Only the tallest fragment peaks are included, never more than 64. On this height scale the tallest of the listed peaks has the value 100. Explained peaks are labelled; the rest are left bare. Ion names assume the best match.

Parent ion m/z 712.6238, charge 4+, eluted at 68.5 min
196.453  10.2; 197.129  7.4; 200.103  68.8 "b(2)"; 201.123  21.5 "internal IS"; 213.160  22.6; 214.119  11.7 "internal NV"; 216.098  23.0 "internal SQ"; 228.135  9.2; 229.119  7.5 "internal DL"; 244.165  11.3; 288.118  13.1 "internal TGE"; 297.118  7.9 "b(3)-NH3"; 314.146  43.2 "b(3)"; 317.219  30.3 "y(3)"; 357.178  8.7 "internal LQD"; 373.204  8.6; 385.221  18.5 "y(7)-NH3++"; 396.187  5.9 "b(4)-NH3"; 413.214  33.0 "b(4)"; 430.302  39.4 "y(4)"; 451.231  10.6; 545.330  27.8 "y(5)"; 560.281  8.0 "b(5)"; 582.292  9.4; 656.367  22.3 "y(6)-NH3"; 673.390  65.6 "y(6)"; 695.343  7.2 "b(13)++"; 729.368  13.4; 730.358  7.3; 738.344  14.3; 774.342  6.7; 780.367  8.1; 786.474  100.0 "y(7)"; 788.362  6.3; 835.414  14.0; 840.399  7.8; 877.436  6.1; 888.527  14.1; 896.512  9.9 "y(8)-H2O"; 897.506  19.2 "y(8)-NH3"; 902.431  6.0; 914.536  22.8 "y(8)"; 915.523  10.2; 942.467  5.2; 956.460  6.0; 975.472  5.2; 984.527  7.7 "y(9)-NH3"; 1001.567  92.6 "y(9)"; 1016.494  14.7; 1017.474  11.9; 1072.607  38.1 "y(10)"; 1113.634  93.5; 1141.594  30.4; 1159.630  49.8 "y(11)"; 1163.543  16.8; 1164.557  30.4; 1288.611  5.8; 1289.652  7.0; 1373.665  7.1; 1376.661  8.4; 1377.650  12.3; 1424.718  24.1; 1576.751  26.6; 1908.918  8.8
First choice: AQNVFNKPNGAFTGEISASQLQDLGIK
Confidence: 99%
Modifications: none; Theoretical neutral mass: 2846.4563 Da; Precursor error: +3.4 ppm; Backbone bonds with an ion: 14 of 26; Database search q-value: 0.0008; From protein: Triosephosphate isomerase (SMACR_02004, A0A8S8ZJU5); Organism: Sordaria macrospora; Neutral mass: 2846.466 Da; Termini: one end was not made by the enzyme

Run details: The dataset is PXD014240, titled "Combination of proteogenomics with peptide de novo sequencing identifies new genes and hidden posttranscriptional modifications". Sample organism: Sordaria macrospora. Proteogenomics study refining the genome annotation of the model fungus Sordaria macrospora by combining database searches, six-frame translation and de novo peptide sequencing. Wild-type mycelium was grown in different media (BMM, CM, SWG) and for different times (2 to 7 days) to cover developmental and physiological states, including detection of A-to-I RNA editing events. Experimental condition: strain: R19027 (wild type); genotype: wild type; genome: PRJNA391581; material: mycelium; time: 7 days; medium: BMM liquid medium; method: trypsin digestion, pH 8. The protein sample was treated with trypsin for digestion.